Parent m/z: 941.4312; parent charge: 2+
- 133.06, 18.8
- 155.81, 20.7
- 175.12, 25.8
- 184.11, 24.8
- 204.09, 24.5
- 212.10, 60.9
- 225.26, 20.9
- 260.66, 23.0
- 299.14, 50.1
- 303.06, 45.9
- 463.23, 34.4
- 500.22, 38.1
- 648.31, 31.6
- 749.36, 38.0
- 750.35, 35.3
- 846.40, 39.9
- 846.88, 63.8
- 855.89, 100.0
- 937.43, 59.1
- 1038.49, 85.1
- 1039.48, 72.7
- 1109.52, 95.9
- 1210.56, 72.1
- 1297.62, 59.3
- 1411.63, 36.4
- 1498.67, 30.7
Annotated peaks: 175.12 = y1 +R; 463.23 = y4 +SNS; 648.31 = y6 +AN; 749.36 = y7 +T; 937.43 = y9 +ST; 1038.49 = y10 +T; 1109.52 = y11 +A; 1210.56 = y12 +T; 1297.62 = y13 +S; 1411.63 = y14 +N; 1498.67 = y15 +S; 846.40 = y17-18^2; 846.88 = y17-17^2; 184.11 = internal-PN-28; 212.10 = internal-PN; 299.14 = internal-PNS
Best candidate: TAPNSNSTATSTTANSNSR
Confidence: confident
Mods: none; Elemental formula: C71H120N26O34; Monoisotopic mass: 1880.8460 Da; Precursor error: +1.0 ppm; Intensity explained: 67%; Bond coverage: 11 of 18; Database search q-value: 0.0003; Taxon: Drosophila melanogaster; Neutral mass: 1880.848 Da; Residues the ladder does not order: T1-N4, S11-T12, A14-N15, S16-S18

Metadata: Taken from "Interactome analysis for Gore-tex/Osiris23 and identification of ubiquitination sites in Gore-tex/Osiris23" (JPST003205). Material from Drosophila melanogaster was analysed. Sample details: strain: Schneider 2 (S2) cells; material: cultured cells; medium: Sf-900II serum-free medium. Digestion was done with trypsin.